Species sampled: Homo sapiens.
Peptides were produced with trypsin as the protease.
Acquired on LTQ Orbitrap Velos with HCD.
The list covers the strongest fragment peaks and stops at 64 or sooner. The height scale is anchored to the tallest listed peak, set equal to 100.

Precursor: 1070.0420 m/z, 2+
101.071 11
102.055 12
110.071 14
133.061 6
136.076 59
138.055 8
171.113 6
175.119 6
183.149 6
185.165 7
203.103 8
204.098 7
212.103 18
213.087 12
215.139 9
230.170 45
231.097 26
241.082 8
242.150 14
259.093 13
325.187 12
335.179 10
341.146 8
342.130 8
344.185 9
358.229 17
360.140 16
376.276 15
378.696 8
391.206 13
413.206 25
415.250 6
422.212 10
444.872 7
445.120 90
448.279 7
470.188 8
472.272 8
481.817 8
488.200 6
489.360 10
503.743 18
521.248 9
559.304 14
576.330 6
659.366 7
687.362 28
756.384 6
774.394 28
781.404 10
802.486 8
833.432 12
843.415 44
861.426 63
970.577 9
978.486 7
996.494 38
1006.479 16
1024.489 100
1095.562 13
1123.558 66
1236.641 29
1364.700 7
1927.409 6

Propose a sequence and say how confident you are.
[+229.1629]-QGGSQSSYVLQTEELVAN
Confidence in the match: very high, 99%
Also possible: n/a

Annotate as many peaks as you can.
Q immonium	101.071
E immonium	102.055
y1	133.061
Y immonium	136.076
internal VA	171.113
internal TE-CO	203.103
y2	204.098
internal TE-H2O	213.087
cleaved tag	230.170
internal TE	231.097
internal EE-H2O	241.082
internal LQ	242.150
internal EE	259.093
internal TEE-H2O	342.130
b1	358.229
internal TEE	360.140
b2	415.250
b3	472.272
internal QTEE	488.200
b4	559.304
a5	659.366
b5	687.362
b6-H2O	756.384
b6	774.394
a7	833.432
b7-H2O	843.415
b7	861.426
a8	996.494
b8-H2O	1006.479
b8	1024.489
a9	1095.562
b9	1123.558
b10	1236.641
b11	1364.700

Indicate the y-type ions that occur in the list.
y1 and y2.

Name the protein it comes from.
Semenogelin-1 (SEMG1, P04279), residues 187 to 204.